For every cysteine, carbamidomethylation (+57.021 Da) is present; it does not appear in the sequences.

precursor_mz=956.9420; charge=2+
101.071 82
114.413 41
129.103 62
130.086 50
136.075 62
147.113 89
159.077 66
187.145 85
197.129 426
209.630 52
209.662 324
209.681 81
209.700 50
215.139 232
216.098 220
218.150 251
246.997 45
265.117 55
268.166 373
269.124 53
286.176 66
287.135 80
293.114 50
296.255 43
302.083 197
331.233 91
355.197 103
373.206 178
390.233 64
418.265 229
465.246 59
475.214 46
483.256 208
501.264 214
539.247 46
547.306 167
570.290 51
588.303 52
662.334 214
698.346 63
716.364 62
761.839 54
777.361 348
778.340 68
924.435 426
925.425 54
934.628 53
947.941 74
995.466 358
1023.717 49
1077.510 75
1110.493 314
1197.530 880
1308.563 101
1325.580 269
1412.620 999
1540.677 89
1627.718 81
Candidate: LTASQSQSDAFDDESLAK - almost certain, 99%
Modifications: none
Intensity explained: 84%
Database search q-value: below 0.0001
Observed mass: 1911.869 Da
Order taken from the database: L1-T2
Matched peaks: 101.071 [imm. Q], 129.103 [y1-H2O], 130.086 [y1-NH3], 147.113 [y1], 159.077 [internal AS], 187.145 [a2], 197.129 [b2-H2O], 215.139 [b2], 216.098 [internal SQ], 218.150 [y2], 268.166 [b3-H2O], 269.124 [internal ASQ-H2O], 286.176 [b3], 287.135 [internal ASQ], 331.233 [y3], 355.197 [b4-H2O], 373.206 [b4], 418.265 [y4], 483.256 [b5-H2O], 501.264 [b5], 547.306 [y5], 570.290 [b6-H2O], 588.303 [b6], 662.334 [y6], 698.346 [b7-H2O], 716.364 [b7], 761.839 [y14-H2O^2], 777.361 [y7], 924.435 [y8], 947.941 [prec-H2O^2], 995.466 [y9], 1110.493 [y10], 1197.530 [y11], 1308.563 [y12-NH3], 1325.580 [y12], 1412.620 [y13], 1540.677 [y14], 1627.718 [y15]

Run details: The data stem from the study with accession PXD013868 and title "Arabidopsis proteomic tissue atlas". Source organism: Arabidopsis thaliana. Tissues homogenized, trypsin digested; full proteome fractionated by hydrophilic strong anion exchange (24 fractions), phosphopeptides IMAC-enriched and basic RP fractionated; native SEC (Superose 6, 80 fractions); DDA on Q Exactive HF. Recorded for this sample: strain: Columbia-0; genotype: wild type. Peptides were produced with trypsin as the protease. The measurements used Q Exactive HF as the mass spectrometer and HCD for fragmentation.